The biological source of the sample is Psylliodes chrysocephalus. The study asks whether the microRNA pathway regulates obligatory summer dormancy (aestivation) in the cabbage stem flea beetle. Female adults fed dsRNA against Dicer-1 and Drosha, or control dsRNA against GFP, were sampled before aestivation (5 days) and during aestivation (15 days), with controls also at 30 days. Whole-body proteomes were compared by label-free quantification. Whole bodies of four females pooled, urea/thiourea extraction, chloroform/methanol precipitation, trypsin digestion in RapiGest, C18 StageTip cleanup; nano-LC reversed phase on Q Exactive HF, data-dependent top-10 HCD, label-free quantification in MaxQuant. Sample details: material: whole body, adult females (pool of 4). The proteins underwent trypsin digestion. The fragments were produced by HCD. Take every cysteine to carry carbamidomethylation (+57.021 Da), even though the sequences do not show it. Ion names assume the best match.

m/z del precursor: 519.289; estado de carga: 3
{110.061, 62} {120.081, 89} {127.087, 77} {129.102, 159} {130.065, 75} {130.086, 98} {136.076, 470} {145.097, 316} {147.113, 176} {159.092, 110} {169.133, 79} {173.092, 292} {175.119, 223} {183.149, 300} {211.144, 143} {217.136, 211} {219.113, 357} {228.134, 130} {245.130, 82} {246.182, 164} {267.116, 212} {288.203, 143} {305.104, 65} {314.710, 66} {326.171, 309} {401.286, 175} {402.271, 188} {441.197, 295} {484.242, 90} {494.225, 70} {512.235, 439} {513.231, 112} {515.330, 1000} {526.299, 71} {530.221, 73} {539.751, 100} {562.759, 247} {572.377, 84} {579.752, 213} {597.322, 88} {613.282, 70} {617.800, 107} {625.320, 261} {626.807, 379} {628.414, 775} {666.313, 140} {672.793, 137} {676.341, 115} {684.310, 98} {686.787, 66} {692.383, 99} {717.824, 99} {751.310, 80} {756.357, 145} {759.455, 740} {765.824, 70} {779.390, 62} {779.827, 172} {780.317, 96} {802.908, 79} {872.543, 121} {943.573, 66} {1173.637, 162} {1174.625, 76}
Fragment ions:
- y_1 +R, 175.119
- y_2 +I, 288.203
- y_3 +L, 401.286
- y_4 +N, 515.330
- y_5 +I, 628.414
- y_5 2+, 314.710
- y_6 +M, 759.455
- y_7 +I, 872.543
- y_8 +A, 943.573
- y_10 +DD, 1173.637
- y_12 2+ +PL, 692.383
- b_2 +AT, 173.092
- b_6, 613.282
- b_7-H2O, 666.313
- b_8-H2O, 779.390
- a_2, 145.097
- int PLD, 326.171
- int PLDD, 441.197
- int PLDDA, 512.235
- int PLDDAI, 625.320
Peptide: ATPLDDAIMINLIR [near certain]
Mods: none | Formula: C68H118N18O21S | Intensity explained: 48% | Cleavages seen: 10 of 13 | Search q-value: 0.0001 | Protein: Proteasome inhibitor PI31 subunit (PSYICH_LOCUS11603, A0A9P0D2Y6) | Location: 82-95 | Observed mass: 1554.845 Da